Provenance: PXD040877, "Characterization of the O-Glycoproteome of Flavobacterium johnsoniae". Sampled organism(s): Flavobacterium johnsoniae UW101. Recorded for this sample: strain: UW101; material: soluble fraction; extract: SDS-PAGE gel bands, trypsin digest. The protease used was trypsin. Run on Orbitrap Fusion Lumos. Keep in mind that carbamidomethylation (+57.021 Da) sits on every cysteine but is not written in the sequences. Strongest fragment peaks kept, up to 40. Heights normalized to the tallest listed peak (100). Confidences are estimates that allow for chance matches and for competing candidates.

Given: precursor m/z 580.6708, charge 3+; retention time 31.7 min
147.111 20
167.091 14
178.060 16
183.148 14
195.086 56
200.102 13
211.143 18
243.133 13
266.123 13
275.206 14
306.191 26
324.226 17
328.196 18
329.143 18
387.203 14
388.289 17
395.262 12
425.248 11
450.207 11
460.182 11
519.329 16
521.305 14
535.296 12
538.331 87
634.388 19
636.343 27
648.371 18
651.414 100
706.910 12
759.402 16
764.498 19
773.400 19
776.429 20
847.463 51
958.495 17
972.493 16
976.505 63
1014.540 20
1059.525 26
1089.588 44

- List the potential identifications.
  {"KQAPIIIEAQEMLKK": "99%"}

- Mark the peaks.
  147.11 y1, 275.21 y2, 388.29 y3, 519.33 y4, 648.37 y5, 776.43 y6, 847.46 y7, 976.51 y8, 1089.59 y9, 706.91 y12++, 328.20 b3, 425.25 b4, 538.33 b5, 651.41 b6, 764.50 b7, 759.40 y6-NH3, 958.50 y8-H2O, 521.31 b5-NH3, 634.39 b6-NH3, 183.15 PI-CO internal, 200.10 QA internal, 211.14 PI internal, 243.13 IE internal, 324.23 PII internal, 329.14 EAQ internal, 395.26 APII internal, 460.18 AQEM internal